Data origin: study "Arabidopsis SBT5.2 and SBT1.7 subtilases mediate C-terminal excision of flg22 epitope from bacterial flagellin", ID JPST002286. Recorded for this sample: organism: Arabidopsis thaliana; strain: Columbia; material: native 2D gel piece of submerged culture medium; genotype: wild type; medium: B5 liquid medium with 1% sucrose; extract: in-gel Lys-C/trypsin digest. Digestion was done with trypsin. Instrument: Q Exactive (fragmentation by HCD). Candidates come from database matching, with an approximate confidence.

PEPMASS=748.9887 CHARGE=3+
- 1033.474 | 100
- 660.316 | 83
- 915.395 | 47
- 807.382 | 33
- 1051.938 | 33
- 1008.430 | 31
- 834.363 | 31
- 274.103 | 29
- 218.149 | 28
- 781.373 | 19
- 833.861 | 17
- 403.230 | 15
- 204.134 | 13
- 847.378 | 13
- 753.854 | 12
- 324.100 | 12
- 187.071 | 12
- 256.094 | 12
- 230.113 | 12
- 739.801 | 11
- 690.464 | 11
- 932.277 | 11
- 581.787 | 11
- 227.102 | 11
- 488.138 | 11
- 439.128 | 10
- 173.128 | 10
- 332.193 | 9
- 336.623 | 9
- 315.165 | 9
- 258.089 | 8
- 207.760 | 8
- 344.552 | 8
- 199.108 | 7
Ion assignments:
ion	m/z
y2 +GK	204.13
y3 +Q	332.19
y4 +A	403.23
y6 +PC[+57.0215]	660.32
y7 +F	807.38
y9 +PE	1033.47
y13^2	753.85
y14^2 +C[+57.0215]	833.86
y15^2 +Y	915.40
y17^2 +GE	1008.43
y18^2 +S	1051.94
b3 +AAS	230.11
y3-NH3	315.17
internal GE	187.07
internal PE-CO	199.11
internal PE	227.10
internal SGE-H2O	256.09
internal PC[+57.0215]	258.09
internal SGE	274.10
internal YC[+57.0215]	324.10
internal YC[+57.0215]D	439.13
y14^2 isotope	834.36
Match: AASGEYC[+57.0215]DTEKPEFPC[+57.0215]AQGK
Probability: 99%
Mods: carbamidomethylation on C7 and carbamidomethylation on C16; Mass error: -0.9 ppm; Explained intensity: 78%; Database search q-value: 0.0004